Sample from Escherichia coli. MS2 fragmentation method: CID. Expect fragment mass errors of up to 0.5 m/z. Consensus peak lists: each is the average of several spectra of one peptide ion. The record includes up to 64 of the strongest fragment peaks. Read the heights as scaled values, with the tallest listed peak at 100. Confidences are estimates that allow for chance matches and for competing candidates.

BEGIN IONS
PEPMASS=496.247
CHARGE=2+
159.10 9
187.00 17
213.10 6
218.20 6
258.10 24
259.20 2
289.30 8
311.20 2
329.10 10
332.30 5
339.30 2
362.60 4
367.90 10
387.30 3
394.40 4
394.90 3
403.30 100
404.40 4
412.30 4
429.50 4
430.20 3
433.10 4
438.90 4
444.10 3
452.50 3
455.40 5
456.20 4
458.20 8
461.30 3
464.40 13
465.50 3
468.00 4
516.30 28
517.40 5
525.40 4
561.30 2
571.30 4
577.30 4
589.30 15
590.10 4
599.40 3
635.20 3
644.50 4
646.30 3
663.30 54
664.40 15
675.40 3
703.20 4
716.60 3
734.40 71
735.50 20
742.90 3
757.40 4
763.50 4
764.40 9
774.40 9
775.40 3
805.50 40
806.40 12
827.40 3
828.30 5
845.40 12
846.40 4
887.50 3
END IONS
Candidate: DAAAM(+15.99)INAAK [firm, 99%]
Mods: oxidation on M5
Monoisotopic mass: 990.4804 Da
Source protein: Acetolactate synthase isozyme 1 large subunit (ilvB, P08142)
Fragment matches: [(159.10, "a_2"), (187.00, "b_2"), (218.20, "y_2"), (258.10, "b_3"), (289.30, "y_3"), (311.20, "b_4-H2O"), (329.10, "b_4"), (367.90, "y_7++"), (403.30, "y_4"), (404.40, "y_4 isotope"), (458.20, "b_5-H2O"), (516.30, "y_5"), (517.40, "y_5 isotope"), (561.30, "a_6"), (571.30, "b_6-H2O"), (589.30, "b_6"), (646.30, "y_6-NH3"), (663.30, "y_6"), (664.40, "y_6 isotope"), (734.40, "y_7"), (735.50, "y_7 isotope"), (757.40, "b_8-NH3"), (774.40, "b_8"), (775.40, "b_8 isotope"), (805.50, "y_8"), (806.40, "y_8 isotope"), (827.40, "b_9-H2O"), (828.30, "b_9-NH3"), (845.40, "b_9"), (846.40, "b_9 isotope")]